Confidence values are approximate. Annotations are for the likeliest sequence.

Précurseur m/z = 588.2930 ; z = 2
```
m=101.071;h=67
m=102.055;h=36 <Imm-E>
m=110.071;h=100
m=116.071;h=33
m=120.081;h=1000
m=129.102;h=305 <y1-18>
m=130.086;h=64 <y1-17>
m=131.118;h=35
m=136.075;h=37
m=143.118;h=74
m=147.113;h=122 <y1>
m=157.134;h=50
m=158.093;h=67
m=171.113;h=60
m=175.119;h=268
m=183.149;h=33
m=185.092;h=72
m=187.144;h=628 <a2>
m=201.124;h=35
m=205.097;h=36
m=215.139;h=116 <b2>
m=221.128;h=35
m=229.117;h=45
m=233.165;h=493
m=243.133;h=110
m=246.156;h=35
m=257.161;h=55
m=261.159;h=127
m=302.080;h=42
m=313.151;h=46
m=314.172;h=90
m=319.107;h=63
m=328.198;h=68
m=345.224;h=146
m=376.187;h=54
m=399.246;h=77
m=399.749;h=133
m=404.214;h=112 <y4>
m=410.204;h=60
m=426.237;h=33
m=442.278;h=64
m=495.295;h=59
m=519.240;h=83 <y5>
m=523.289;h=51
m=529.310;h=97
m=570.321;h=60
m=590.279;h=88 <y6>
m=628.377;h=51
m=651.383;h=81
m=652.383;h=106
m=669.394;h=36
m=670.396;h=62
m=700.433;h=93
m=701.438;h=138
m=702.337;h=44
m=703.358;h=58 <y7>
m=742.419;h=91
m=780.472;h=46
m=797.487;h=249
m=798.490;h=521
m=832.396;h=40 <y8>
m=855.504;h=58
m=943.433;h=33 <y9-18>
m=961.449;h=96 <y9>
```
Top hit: TIEELADGAEK
Probability: 0.99
Calculated mass: 1174.5717 Da; Species: Neurospora crassa

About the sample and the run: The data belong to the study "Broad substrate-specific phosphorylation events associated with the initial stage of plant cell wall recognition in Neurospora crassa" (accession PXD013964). Source species: Neurospora crassa. Sample details: strain: FGSC 2489; genotype: wild type; medium: Vogel's salts, pre-grown on 2% sucrose; treatment: glucomannodextrins; dose: 2 mM; time: 2 minute. enzyme=trypsin. Spectra from Q Exactive.